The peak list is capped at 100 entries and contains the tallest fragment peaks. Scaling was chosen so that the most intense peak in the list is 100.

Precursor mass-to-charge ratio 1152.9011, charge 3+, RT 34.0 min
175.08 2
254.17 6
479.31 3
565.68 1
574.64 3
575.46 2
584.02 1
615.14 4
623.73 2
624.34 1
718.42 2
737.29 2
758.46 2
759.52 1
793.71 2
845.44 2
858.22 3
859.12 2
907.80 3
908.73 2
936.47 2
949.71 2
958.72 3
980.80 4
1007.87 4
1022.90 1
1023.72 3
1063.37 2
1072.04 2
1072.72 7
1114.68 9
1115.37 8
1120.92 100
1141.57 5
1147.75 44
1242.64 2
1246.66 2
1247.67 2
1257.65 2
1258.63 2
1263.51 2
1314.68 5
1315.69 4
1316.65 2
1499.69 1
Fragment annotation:
| m/z | ion |
|---|---|
| 758.46 | y7 |
| 845.44 | y8 +S |
| 1314.68 | y13 |
| 254.17 | b2 +RP |
| 1246.66 | b11 |
| 907.80 | b16²⁺ |
| 1007.87 | b18²⁺ +TV |
| 1072.04 | b19²⁺ +E |
| 479.31 | b4-H3PO4 |
| 958.72 | b18-H3PO4²⁺ |
| 759.52 | y7 iso1 |
| 1247.67 | b11 iso1 |
Proposed peptide: RPRS[Phospho]PGSNSKVPEIEVTVEGPNNSSPQTSAVR
Conf.: moderate
Also possible: RPRSPGS[Phospho]NSKVPEIEVTVEGPNNSSPQTSAVR (very weak); RPRSPGSNS[Phospho]KVPEIEVTVEGPNNSSPQTSAVR (very weak)
Source protein: General transcription factor II-I (Gtf2i, Q9ESZ8)
Observed mass: 3455.681 Da

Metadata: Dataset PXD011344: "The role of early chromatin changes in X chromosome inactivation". Taxon: Mus musculus. Sample conditions: strain: TX1072 female embryonic stem cell line or derived clone; material: embryonic stem cell nuclear extract; extract: anti-FLAG immunoprecipitation, on-bead digest. Digestion enzyme: trypsin. Instrument: Orbitrap Fusion; fragmentation: HCD. MS2 resolution: low (0.5 m/z tolerance).